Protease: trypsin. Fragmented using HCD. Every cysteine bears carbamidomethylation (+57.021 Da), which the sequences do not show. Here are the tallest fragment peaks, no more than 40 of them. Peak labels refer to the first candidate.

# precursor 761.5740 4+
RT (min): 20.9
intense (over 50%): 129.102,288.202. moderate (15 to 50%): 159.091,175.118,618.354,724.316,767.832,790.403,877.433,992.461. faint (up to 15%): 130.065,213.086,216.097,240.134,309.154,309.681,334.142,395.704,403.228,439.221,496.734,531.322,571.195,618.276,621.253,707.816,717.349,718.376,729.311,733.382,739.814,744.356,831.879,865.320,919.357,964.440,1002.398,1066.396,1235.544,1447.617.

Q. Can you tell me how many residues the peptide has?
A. 26 amino acid residues.

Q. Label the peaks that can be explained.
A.
mz,ion
288.202,y2
159.091,W immonium
877.433,y8
992.461,y9
724.316,y13^2
767.832,y14^2
790.403,y7
175.118,y1
618.354,y5
1066.396,b9
439.221,y8^2
831.879,y15^2
919.357,b24^3
865.320,b7
309.681,y5^2
403.228,y3
733.382,y6
496.734,y9^2
1447.617,y13
621.253,b5
395.704,y7^2
1002.398,b9-64
571.195,internal PDNED
618.276,y11^2
531.322,y4
1235.544,y11
213.086,internal PD

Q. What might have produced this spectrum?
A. KM(ox)ESEEDSNWEKSPDNEDSGDSKDIR (secure)

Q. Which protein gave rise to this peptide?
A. Golgi phosphoprotein 3-like (GOLPH3L, Q9H4A5), residues 20 to 45.